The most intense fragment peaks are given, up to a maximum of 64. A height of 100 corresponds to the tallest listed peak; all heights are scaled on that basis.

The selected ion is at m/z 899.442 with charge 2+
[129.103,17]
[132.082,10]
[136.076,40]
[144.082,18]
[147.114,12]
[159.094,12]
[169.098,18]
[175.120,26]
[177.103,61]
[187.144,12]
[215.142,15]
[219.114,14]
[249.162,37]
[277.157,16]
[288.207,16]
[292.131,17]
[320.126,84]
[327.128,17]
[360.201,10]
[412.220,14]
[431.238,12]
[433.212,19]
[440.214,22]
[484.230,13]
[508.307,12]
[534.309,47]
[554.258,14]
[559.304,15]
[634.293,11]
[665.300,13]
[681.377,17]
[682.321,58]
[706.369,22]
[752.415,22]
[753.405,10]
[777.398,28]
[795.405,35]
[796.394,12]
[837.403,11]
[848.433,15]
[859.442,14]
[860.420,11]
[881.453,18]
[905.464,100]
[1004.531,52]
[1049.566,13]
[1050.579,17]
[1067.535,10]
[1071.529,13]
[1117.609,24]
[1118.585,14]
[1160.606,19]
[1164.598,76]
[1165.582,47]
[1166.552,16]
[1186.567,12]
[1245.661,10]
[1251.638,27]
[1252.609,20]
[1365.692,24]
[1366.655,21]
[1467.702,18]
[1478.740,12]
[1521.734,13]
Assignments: 175.120 [y1 +R]; 534.309 [y4 +PVY]; 681.377 [y5 +F]; 752.415 [y6 +A]; 881.453 [y7 +E]; 1067.535 [y8 +W]; 1164.598 [y9 +P]; 1251.638 [y10 +S]; 1365.692 [y11 +N]; 1478.740 [y12 +L]; 320.126 [b2 +(+57.02)-FD]; 433.212 [b3 +L]; 634.293 [b5 +NS]; 177.103 [a1]; 292.131 [a2]; 412.220 [int LNSP]; 136.076 [imm Y]; 159.094 [imm W]
Top hit: (+57.02)-FDLNSPWEAFPVYR
How sure: 65%
Alternatives: FD(+57.02)LNSPWEAFPVYR, 5%
Observed mass: 1796.869 Da

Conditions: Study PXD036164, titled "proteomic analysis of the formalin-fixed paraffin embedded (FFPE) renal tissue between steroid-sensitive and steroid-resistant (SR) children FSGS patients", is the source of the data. Organism(s): Homo sapiens. Sample conditions: material: kidney biopsy, formalin-fixed paraffin-embedded; clinical group: focal segmental glomerulosclerosis (children). Proteolysis was carried out with trypsin. Acquired on Q Exactive HF with HCD.